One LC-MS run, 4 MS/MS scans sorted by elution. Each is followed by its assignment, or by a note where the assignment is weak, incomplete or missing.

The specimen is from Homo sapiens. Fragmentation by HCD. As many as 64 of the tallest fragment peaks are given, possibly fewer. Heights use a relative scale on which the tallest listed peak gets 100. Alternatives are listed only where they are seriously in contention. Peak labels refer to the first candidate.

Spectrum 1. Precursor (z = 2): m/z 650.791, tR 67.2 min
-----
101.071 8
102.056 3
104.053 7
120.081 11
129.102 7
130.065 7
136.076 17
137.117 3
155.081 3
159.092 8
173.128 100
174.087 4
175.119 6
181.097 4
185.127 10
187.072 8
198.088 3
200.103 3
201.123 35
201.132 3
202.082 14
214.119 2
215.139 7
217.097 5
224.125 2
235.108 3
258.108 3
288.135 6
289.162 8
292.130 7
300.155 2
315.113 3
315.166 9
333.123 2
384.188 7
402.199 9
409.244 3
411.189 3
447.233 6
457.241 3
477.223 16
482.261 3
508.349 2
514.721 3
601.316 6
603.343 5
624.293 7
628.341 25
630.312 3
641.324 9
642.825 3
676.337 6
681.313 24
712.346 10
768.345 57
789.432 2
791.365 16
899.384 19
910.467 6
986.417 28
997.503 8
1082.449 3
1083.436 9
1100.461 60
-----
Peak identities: 175.12 -> y1 +R; 289.16 -> y2 +N; 477.22 -> y4 +GM; 624.29 -> y5 +F; 681.31 -> y6 +G; 768.35 -> y7 +S; 899.38 -> y8 +M; 986.42 -> y9 +S; 1100.46 -> y10 +N; 201.12 -> b2 +TV; 315.17 -> b3 +N; 402.20 -> b4 +S; 1082.45 -> y10-H2O; 1083.44 -> y10-NH3; 384.19 -> b4-H2O; 173.13 -> a2; 174.09 -> NS-CO internal; 202.08 -> NS internal; 214.12 -> VN internal; 292.13 -> SGF internal; 315.11 -> NSM-H2O internal; 333.12 -> NSM internal; 104.05 -> M immonium; 120.08 -> F immonium
Best match: TVNSMSGFGMNR (0.99)
Share of listed intensity explained: 65% | Cleavages seen: 9 of 11 | Residues whose order the peaks leave open: T1-V2, G9-M10

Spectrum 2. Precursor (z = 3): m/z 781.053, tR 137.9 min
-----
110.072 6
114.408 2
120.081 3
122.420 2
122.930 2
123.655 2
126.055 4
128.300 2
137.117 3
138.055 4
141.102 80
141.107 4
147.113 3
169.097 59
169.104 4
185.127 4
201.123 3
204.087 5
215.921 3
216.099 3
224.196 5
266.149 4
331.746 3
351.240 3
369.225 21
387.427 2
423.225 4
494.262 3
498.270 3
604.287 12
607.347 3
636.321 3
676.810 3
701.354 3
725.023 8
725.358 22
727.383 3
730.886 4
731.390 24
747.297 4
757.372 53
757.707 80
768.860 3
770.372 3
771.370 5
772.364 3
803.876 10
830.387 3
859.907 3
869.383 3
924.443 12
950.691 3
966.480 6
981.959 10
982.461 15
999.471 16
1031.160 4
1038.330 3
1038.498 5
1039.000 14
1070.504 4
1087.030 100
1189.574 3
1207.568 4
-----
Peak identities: 369.23 -> y3 +PPR; 498.27 -> y4 +E; 999.47 -> y9; 1070.50 -> y10 +A; 1207.57 -> y11 +H; 604.29 -> y11 2+; 803.88 -> y15 2+; 924.44 -> y17 2+ +LQ; 981.96 -> y18 2+ +D; 1038.50 -> y19 2+ +I; 1087.03 -> y20 2+ +P; 725.02 -> y20 3+; 757.37 -> y21 3+ +P; 169.10 -> b2 +AP; 266.15 -> b3 +P; 494.26 -> b5 +ID; 607.35 -> b6 +L; 636.32 -> b12 2+; 141.10 -> a2; 216.10 -> ASG internal; 423.23 -> PPID internal; 110.07 -> H immonium; 757.71 -> y21 3+ isotope; 982.46 -> y18 2+ isotope
Best match: APPIDLQAEAQHASGEVEEPPR (0.99)
Share of listed intensity explained: 74% | Cleavages seen: 12 of 21 | Residues whose order the peaks leave open: A8-Q11, S14-E18, P20-R22

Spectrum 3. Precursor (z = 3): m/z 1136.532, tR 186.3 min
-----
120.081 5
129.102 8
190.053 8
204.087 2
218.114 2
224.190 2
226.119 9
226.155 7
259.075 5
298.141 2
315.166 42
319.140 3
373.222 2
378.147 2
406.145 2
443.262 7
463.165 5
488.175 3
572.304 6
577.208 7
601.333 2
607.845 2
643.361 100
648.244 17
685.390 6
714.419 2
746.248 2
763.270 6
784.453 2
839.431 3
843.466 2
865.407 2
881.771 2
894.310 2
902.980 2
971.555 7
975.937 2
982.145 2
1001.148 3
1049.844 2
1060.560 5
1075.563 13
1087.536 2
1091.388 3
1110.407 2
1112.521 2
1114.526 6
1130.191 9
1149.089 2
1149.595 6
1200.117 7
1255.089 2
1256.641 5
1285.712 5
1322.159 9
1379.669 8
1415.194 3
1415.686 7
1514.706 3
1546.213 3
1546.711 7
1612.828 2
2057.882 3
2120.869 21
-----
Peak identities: 218.11 -> y2 +QA; 315.17 -> y3 +P; 443.26 -> y4 +K; 572.30 -> y5 +E; 685.39 -> y6 +I; 784.45 -> y7 +V; 1060.56 -> y9 +FE; 1285.71 -> y11 +PK; 643.36 -> y11 2+; 902.98 -> y15 2+; 1075.56 -> y18 2+ +PTF; 1149.09 -> y19 2+ +F; 1256.64 -> y21 2+ +NT; 1322.16 -> y22 2+ +M; 1379.67 -> y23 2+ +D; 1415.19 -> y24 2+ +A; 1001.15 -> y26 3+ +GN(deam); 298.14 -> y3-NH3; 226.12 -> PQ internal; 226.16 -> PK internal; 373.22 -> PKF internal; 601.33 -> PKFEV internal; 714.42 -> PKFEVI internal; 120.08 -> F immonium; 1415.69 -> y24 2+ isotope
Best match: QMFGN(deam)ADMNTFPTFKFEDPKFEVIEKPQA (0.55) / Q(deam)MFGNADMNTFPTFKFEDPKFEVIEKPQA (0.30) / QMFGNADMNTFPTFKFEDPKFEVIEKPQA as its M+1 isotope (0.15)

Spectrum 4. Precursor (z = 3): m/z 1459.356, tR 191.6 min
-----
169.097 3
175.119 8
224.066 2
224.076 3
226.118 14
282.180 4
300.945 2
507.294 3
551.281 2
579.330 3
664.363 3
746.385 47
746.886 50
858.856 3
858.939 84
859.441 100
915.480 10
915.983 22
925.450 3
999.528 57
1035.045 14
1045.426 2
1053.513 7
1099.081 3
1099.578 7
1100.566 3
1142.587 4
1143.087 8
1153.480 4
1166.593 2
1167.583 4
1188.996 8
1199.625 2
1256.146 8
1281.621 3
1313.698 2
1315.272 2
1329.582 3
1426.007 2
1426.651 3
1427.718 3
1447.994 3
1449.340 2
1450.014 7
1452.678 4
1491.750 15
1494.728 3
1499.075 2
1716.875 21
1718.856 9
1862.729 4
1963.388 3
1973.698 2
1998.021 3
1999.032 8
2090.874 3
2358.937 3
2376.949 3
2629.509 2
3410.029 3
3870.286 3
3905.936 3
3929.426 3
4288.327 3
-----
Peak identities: 175.12 -> y1 +R; 579.33 -> y4 +EFK; 925.45 -> y7 +NMT; 1053.51 -> y8 +Q; 1166.59 -> y9 +I; 1491.75 -> y12 +PEV; 746.39 -> y12 2+; 1716.88 -> y14 +PQ; 858.94 -> y14 2+; 915.48 -> y15 2+ +L; 1998.02 -> y17 +PA; 999.53 -> y17 2+; 1035.05 -> y18 2+ +A; 1099.08 -> y19 2+ +Q; 1142.59 -> y20 2+ +S; 1256.15 -> y22 2+ +NL; 169.10 -> AP internal; 226.12 -> PQ internal; 282.18 -> PAL internal; 507.29 -> PALPQ internal; 551.28 -> PQPEV internal; 664.36 -> PQPEVI internal; 746.89 -> y12 2+ isotope; 859.44 -> y14 2+ isotope; 915.98 -> y15 2+ isotope; 1099.58 -> y19 2+ isotope; 1143.09 -> y20 2+ isotope
Best match: M(ox)DSC(cam)PVVGEFPC(cam)QNDINLSQAPALPQPEVIQNMTEFKR (0.90)
Share of listed intensity explained: 80% | Cleavages seen: 13 of 37 | Residues whose order the peaks leave open: M1-I16, N17-L18, P22-A23, P25-Q26, P27-V29, N32-T34, E35-K37